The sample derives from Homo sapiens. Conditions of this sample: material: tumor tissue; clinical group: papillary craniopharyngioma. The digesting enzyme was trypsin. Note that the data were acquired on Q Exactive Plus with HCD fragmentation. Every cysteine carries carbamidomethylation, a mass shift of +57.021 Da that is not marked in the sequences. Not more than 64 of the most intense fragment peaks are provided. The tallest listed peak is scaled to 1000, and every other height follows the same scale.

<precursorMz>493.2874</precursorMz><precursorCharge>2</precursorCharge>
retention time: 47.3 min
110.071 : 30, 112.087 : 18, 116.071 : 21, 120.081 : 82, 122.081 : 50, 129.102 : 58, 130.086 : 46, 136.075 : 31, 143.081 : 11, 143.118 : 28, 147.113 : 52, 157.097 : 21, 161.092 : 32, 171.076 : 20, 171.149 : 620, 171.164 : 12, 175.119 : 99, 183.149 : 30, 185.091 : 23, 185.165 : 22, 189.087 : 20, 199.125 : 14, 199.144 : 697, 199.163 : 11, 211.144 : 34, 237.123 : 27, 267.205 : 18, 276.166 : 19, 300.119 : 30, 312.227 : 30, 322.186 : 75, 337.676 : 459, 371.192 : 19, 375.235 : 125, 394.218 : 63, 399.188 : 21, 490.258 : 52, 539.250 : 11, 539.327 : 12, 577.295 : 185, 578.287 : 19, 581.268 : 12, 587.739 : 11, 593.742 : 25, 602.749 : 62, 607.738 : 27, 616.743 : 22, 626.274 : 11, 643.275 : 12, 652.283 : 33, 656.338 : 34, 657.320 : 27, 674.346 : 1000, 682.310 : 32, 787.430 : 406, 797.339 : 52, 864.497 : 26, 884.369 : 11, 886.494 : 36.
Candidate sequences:
1. VVLPSDVTR (0.99)
Modifications: none
Explained intensity: 80%
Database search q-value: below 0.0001
From protein: Collagen alpha-1(VII) chain (COL7A1, Q02388)
Precursor neutral mass: 984.560 Da
Peak labels:
110.071 : 30 [unknown], 112.087 : 18 [immonium R-NH3], 116.071 : 21 [unknown], 120.081 : 82 [unknown], 122.081 : 50 [unknown], 129.102 : 58 [unknown], 130.086 : 46 [unknown], 136.075 : 31 [unknown], 143.081 : 11 [unknown], 143.118 : 28 [unknown], 147.113 : 52 [unknown], 157.097 : 21 [internal PS-CO], 161.092 : 32 [unknown], 171.076 : 20 [unknown], 171.149 : 620 [a2], 171.164 : 12 [unknown], 175.119 : 99 [y1], 183.149 : 30 [internal LP-CO], 185.091 : 23 [internal PS], 185.165 : 22 [unknown], 189.087 : 20 [unknown], 199.125 : 14 [unknown], 199.144 : 697 [b2], 199.163 : 11 [unknown], 211.144 : 34 [internal LP], 237.123 : 27 [y4-NH3++], 267.205 : 18 [unknown], 276.166 : 19 [y2], 300.119 : 30 [internal PSD], 312.227 : 30 [b3], 322.186 : 75 [unknown], 337.676 : 459 [y6++], 371.192 : 19 [unknown], 375.235 : 125 [y3], 394.218 : 63 [y7++], 399.188 : 21 [internal PSDV], 490.258 : 52 [y4], 539.250 : 11 [unknown], 539.327 : 12 [unknown], 577.295 : 185 [y5], 578.287 : 19 [unknown], 581.268 : 12 [unknown], 587.739 : 11 [unknown], 593.742 : 25 [unknown], 602.749 : 62 [unknown], 607.738 : 27 [unknown], 616.743 : 22 [unknown], 626.274 : 11 [unknown], 643.275 : 12 [unknown], 652.283 : 33 [unknown], 656.338 : 34 [y6-H2O], 657.320 : 27 [y6-NH3], 674.346 : 1000 [y6], 682.310 : 32 [unknown], 787.430 : 406 [y7], 797.339 : 52 [unknown], 864.497 : 26 [unknown], 884.369 : 11 [unknown], 886.494 : 36 [y8].